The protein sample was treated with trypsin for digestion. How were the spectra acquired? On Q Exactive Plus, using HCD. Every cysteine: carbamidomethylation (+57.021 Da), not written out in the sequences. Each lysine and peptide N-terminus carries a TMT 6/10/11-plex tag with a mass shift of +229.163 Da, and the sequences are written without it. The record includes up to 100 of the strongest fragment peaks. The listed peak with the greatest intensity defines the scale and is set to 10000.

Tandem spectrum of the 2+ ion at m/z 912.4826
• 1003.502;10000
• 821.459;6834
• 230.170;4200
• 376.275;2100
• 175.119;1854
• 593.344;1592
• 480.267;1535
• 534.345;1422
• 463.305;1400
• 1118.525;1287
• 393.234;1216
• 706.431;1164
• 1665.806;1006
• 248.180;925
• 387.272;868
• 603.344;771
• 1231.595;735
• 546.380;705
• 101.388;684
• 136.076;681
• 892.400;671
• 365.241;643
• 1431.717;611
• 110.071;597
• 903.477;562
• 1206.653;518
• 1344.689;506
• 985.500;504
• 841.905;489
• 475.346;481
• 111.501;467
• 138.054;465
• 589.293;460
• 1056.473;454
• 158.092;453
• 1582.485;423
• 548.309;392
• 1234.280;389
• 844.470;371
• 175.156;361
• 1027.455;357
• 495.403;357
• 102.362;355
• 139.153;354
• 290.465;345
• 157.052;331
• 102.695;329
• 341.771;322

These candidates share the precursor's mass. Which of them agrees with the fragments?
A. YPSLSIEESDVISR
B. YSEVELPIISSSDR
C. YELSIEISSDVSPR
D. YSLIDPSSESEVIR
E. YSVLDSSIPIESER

It's D: YSLIDPSSESEVIR. Totals of matched b and y ions: 3 for A, 5 for B, 3 for C, 13 for D and 5 for E.

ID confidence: firm, 99%
Peak identities: 175.119: y1, 387.272: y3, 603.344: y5, 1003.502: y9, 1118.525: y10, 1231.595: y11, 1344.689: y12, 1431.717: y13, 393.234: b1, 480.267: b2, 593.344: b3, 706.431: b4, 821.459: b5, 158.092: y1-NH3, 985.500: y9-H2O, 365.241: a1, 903.477: prec-H2O++, 136.076: imm(Y), 230.170: tag ion